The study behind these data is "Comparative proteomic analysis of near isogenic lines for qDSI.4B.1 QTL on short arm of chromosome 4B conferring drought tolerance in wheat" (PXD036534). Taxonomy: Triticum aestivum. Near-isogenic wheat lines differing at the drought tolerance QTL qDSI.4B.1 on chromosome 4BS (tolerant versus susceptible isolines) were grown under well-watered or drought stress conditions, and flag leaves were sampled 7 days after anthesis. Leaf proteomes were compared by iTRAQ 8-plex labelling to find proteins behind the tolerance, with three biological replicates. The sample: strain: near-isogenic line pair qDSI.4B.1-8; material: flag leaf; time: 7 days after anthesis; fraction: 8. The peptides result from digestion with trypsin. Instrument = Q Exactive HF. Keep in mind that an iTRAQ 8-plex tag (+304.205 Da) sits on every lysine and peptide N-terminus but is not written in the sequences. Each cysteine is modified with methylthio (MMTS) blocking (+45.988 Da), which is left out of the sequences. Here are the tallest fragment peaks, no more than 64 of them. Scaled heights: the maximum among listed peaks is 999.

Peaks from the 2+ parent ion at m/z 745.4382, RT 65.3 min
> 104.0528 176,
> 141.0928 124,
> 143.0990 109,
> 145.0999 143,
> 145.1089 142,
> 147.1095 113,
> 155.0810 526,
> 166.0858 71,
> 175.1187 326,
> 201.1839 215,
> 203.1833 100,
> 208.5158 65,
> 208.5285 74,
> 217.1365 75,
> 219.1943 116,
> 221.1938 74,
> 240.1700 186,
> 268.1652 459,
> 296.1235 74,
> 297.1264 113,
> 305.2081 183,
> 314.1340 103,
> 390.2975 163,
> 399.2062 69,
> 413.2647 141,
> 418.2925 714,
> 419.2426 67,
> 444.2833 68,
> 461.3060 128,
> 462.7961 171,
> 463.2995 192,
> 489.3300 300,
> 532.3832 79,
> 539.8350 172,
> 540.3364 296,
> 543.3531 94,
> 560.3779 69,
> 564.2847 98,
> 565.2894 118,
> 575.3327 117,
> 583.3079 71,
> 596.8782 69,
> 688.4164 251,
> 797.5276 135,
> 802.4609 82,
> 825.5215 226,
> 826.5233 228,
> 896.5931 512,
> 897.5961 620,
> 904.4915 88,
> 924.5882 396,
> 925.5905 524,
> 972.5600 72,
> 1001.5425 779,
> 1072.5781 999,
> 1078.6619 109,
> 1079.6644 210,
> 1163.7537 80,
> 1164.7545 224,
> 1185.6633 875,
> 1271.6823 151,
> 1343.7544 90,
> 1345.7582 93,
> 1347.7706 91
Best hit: IAPSELGVLMR (99%)
PTMs: only the fixed ones
Molecular formula: C59[13C]7H116N17[15N]O18S
Calculated mass: 1488.8641 Da
Mass error: -1.5 ppm
Share of listed intensity explained: 32%
Order not shown by the fragments: S4-E5, L9-M10
Labelled peaks: 175.1187: y1 | 419.2426: y3 | 575.3327: y5 | 688.4164: y6 | 904.4915: y8 | 1001.5425: y9 | 1072.5781: y10 | 418.2925: b1 | 489.3300: b2 | 802.4609: b5 | 972.5600: b7 | 390.2975: a1 | 296.1235: internal PSE-H2O | 314.1340: internal PSE | 583.3079: internal PSELGV | 104.0528: imm M